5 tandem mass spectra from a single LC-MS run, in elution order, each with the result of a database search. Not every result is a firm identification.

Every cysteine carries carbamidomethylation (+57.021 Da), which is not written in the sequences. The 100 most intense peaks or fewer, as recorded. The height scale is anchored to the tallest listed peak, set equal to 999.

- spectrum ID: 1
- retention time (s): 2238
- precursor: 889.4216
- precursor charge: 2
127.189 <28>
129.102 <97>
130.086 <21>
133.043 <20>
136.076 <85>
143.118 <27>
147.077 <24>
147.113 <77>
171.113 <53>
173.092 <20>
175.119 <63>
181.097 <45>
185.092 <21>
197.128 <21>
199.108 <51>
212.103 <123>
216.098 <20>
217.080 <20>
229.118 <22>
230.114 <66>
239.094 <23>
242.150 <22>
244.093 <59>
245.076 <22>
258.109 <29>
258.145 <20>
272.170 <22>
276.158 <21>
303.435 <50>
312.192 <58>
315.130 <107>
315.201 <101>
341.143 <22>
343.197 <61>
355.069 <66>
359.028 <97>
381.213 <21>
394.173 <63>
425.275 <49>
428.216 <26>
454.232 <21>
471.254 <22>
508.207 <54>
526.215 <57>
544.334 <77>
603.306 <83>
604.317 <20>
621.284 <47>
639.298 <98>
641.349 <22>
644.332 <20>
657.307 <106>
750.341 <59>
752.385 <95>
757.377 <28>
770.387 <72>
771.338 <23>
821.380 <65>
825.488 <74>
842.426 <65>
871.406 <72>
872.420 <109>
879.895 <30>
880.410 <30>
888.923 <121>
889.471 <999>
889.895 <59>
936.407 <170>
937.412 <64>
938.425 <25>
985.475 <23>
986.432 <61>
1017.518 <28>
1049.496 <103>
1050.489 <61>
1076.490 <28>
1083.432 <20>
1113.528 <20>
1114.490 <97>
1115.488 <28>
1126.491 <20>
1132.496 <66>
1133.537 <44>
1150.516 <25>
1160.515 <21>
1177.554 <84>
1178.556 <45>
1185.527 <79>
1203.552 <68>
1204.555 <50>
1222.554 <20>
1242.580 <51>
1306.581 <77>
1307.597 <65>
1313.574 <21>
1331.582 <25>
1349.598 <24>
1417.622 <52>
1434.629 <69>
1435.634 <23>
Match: ATGLQEQIDAM(ox)GGNVEK with an M+1 precursor [0.99]
Fragment matches: 147.11 y1; 276.16 y2; 603.31 y6; 750.34 y7; 821.38 y8; 936.41 y9; 1049.50 y10; 1177.55 y11; 1306.58 y12; 1434.63 y13; 173.09 b2; 230.11 b3; 343.20 b4; 471.25 b5; 129.10 y1-H2O; 130.09 y1-NH3; 258.15 y2-H2O; 757.38 y8-CH4SO; 1160.52 y11-NH3; 1417.62 y13-NH3; 212.10 b3-H2O; 454.23 b5-NH3; 315.20 a4; 880.41 parent-NH3++; 888.92 parent++; 428.22 internal GLQE; 937.41 y9 M+1; 1178.56 y11 M+1; 1435.63 y13 M+1

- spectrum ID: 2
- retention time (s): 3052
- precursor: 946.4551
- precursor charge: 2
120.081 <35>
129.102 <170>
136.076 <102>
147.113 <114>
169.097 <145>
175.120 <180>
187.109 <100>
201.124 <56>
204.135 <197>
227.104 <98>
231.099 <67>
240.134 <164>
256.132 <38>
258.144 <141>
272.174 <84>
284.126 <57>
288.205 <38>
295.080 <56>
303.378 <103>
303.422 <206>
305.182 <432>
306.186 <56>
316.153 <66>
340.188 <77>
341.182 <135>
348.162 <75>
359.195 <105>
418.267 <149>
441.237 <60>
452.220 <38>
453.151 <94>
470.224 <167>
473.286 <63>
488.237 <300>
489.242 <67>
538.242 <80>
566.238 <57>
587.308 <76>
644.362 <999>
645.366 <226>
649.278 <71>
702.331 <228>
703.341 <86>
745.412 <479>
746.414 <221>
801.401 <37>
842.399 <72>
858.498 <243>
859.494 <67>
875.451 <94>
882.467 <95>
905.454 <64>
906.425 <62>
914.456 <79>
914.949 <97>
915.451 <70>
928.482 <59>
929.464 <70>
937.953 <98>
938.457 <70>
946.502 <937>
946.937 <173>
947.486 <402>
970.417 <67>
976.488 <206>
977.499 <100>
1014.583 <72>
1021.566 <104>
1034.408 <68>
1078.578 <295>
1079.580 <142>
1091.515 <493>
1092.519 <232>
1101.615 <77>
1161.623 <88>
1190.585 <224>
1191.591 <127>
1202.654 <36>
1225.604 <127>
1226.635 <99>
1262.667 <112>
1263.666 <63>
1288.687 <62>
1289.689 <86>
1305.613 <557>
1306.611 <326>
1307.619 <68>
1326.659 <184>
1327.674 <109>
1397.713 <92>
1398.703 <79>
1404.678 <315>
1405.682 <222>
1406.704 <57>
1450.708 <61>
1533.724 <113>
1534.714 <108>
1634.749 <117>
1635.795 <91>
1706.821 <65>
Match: ISMM(diox)ATM(ox)GYITPEITGK [0.75]; or ISM(diox)MATM(ox)GYITPEITGK [0.10]
The fragments leave the site open.
Fragment matches for the leading candidate: 147.11 y1; 204.14 y2; 305.18 y3; 418.27 y4; 644.36 y6; 745.41 y7; 858.50 y8; 1021.57 y9; 1078.58 y10; 1225.60 y11; 1326.66 y12; 1397.71 y13; 201.12 b2; 566.24 b5; 1034.41 b9; 129.10 y1-H2O; 187.11 y2-NH3; 1161.62 y11-CH4SO; 1262.67 y12-CH4SO; 649.28 b6-H2O; 937.95 parent-NH3++; 340.19 internal PEI; 441.24 internal ITPE; 453.15 internal SMM(diox)A; 136.08 Y immonium; 306.19 y3 M+1; 645.37 y6 M+1; 746.41 y7 M+1; 938.46 parent-NH3++ M+1; 1079.58 y10 M+1; 1263.67 y12-CH4SO M+1

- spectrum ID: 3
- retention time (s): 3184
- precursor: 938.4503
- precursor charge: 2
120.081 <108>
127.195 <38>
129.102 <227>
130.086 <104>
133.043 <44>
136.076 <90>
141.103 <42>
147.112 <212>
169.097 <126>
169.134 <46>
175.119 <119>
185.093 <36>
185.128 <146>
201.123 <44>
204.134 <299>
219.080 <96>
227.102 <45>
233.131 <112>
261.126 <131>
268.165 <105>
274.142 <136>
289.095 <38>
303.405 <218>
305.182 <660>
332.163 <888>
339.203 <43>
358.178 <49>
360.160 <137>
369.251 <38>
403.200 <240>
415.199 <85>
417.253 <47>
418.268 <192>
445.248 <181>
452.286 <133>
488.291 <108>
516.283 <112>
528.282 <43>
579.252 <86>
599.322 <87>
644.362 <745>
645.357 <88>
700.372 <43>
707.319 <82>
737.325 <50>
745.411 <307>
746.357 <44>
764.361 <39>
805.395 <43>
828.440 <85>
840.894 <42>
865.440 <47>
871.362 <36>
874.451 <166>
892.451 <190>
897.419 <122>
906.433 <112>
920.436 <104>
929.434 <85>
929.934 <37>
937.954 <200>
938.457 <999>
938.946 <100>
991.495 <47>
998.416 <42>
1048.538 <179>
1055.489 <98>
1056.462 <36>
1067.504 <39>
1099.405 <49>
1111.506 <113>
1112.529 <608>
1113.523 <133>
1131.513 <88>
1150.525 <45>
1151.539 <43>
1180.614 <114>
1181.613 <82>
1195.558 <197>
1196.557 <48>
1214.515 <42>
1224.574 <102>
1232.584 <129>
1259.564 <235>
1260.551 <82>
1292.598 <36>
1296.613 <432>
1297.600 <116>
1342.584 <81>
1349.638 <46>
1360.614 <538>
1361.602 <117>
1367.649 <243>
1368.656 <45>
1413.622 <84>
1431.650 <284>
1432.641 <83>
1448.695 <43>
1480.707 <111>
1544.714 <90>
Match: IAM(ox)LATMGYM(diox)TPEITGK [0.85]
Fragment matches: 147.11 y1; 204.13 y2; 305.18 y3; 418.27 y4; 644.36 y6; 745.41 y7; 1259.56 y11; 1360.61 y12; 1431.65 y13; 185.13 b2; 332.16 b3; 445.25 b4; 516.28 b5; 805.40 b8; 129.10 y1-H2O; 130.09 y1-NH3; 1111.51 y10-NH3; 707.32 y13-H2O++; 764.36 y14-NH3++; 268.17 b3-CH4SO; 452.29 b5-CH4SO; 599.32 b6-H2O; 1214.52 b11-H2O; 417.25 a4; 488.29 a5; 929.43 parent-H2O++; 219.08 internal AM(ox); 227.10 internal PE; 233.13 internal M(ox)L-CO; 261.13 internal M(ox)L; 403.20 internal AM(ox)LA; 136.08 Y immonium; 929.93 parent-H2O++ M+1; 1432.64 y13 M+1

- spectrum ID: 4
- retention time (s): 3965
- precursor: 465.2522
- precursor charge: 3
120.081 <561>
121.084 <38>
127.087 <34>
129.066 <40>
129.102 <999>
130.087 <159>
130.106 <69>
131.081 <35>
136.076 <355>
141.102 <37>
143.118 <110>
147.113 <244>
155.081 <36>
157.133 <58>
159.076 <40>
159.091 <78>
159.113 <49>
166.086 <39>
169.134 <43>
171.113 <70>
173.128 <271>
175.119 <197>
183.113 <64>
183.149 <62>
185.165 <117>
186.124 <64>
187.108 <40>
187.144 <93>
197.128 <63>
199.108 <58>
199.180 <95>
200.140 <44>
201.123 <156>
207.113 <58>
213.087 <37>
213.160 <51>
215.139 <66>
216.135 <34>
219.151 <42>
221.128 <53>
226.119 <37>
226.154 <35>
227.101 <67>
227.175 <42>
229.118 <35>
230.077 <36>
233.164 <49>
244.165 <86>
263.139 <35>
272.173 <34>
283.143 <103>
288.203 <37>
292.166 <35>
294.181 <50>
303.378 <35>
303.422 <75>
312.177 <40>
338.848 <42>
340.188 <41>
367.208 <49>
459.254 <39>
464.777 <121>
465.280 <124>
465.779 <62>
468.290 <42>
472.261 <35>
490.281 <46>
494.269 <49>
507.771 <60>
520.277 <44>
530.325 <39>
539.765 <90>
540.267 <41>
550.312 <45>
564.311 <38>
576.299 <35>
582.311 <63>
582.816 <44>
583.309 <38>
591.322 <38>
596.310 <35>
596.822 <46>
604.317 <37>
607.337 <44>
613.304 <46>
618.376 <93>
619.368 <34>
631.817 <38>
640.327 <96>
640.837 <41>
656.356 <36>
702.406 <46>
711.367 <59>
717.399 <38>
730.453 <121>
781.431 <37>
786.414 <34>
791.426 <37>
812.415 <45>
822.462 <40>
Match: INDDLSKLEAFK with an M+1 precursor [0.95]
Fragment matches: 147.11 y1; 294.18 y2; 183.11 y3++; 494.27 y4; 607.34 y5; 822.46 y7; 468.29 y8++; 640.33 y11++; 786.41 b7; 129.10 y1-H2O; 130.09 y1-NH3; 631.82 y11-NH3++; 200.14 a2; 120.08 F immonium; 121.08 F immonium M+1; 130.11 y1-H2O M+1

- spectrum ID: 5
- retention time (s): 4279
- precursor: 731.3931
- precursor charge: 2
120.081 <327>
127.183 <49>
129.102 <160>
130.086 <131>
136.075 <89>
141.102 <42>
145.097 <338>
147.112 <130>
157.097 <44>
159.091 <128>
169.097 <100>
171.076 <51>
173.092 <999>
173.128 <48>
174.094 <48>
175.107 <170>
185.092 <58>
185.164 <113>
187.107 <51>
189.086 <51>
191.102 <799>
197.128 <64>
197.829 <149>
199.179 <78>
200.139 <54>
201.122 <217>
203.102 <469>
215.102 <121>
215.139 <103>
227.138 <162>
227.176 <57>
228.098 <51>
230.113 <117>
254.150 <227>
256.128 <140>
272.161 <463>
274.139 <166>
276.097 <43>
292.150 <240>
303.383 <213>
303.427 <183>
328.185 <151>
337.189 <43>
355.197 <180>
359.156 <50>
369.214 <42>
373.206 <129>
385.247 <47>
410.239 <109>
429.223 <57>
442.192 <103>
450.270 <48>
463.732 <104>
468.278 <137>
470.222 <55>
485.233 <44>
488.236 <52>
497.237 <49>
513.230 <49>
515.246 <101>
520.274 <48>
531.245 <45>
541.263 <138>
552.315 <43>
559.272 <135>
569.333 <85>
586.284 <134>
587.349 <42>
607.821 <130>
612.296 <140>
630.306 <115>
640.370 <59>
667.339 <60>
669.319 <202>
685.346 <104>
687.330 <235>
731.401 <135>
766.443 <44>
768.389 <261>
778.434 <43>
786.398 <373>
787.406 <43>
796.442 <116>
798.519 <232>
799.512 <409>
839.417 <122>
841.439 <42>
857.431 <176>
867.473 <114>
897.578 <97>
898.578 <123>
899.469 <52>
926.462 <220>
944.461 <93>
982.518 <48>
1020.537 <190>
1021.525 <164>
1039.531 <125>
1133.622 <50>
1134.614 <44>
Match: TAVTDAAGVASLLTTA [0.99]
Fragment matches: 191.10 y2; 292.15 y3; 173.09 b2; 272.16 b3; 373.21 b4; 488.24 b5; 559.27 b6; 630.31 b7; 687.33 b8; 786.40 b9; 857.43 b10; 944.46 b11; 274.14 y3-H2O; 254.15 b3-H2O; 355.20 b4-H2O; 470.22 b5-H2O; 541.26 b6-H2O; 612.30 b7-H2O; 669.32 b8-H2O; 768.39 b9-H2O; 839.42 b10-H2O; 926.46 b11-H2O; 1039.53 b12-H2O; 145.10 a2; 129.10 internal GV-CO; 157.10 internal GV; 173.13 internal VT-CO; 175.11 internal TT-CO; 185.09 internal TT-H2O; 197.13 internal LT-H2O; 199.18 internal LL-CO; 201.12 internal VT; 203.10 internal TT; 215.14 internal LT; 227.18 internal LL; 359.16 internal TDAA; 385.25 internal ASLL; 174.09 b2 M+1; 787.41 b9 M+1

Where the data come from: Protease: trypsin. Fragmentation | HCD.